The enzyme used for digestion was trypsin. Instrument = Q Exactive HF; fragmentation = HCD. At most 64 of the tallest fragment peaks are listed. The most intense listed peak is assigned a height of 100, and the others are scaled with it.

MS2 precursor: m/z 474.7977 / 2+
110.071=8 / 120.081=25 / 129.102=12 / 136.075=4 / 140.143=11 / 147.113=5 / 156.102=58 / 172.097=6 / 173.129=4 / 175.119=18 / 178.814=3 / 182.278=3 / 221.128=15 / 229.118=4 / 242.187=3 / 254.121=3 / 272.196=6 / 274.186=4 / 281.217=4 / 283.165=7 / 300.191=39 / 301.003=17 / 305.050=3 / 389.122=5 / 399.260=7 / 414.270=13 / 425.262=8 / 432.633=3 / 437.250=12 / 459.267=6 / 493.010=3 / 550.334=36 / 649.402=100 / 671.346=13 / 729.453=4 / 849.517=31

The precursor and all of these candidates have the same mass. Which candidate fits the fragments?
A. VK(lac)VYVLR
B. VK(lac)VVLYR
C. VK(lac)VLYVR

Answer C: VK(lac)VLYVR.

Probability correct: 90%
Explained peaks: 649.402 -> y5 | 300.191 -> b2 | 550.334 -> y4 | 849.517 -> y6 | 175.119 -> y1 | 437.250 -> y3 | 425.262 -> y6++ | 399.260 -> b3 | 283.165 -> b2-NH3 | 272.196 -> a2 | 136.075 -> Y immonium | 274.186 -> y2